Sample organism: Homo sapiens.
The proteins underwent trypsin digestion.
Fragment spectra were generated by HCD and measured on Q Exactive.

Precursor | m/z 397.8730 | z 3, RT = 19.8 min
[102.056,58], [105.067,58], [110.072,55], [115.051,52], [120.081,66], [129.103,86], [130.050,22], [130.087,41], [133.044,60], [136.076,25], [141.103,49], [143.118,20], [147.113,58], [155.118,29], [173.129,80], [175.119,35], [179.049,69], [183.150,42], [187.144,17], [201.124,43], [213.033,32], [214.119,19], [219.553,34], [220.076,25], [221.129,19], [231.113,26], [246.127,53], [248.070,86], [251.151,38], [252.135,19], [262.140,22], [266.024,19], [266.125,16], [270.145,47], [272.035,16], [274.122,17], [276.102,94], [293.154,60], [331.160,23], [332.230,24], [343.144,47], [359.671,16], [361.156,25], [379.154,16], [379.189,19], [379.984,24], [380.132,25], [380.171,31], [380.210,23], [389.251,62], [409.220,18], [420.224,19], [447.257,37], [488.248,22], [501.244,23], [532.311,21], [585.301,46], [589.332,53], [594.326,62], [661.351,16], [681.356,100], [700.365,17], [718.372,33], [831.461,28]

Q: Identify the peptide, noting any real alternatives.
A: {"ISC(cam)LEAEK(gg)K": "99%"}

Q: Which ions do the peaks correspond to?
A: 129.103 y1-H2O, 173.129 a2, 389.251 y2, 133.044 immonium C(cam), 147.113 y1, 102.056 immonium E, 589.332 y4, 343.144 b3-H2O, 201.124 b2, 130.087 y1-NH3, 718.372 y5, 831.461 y6, 361.156 b3, 700.365 y5-H2O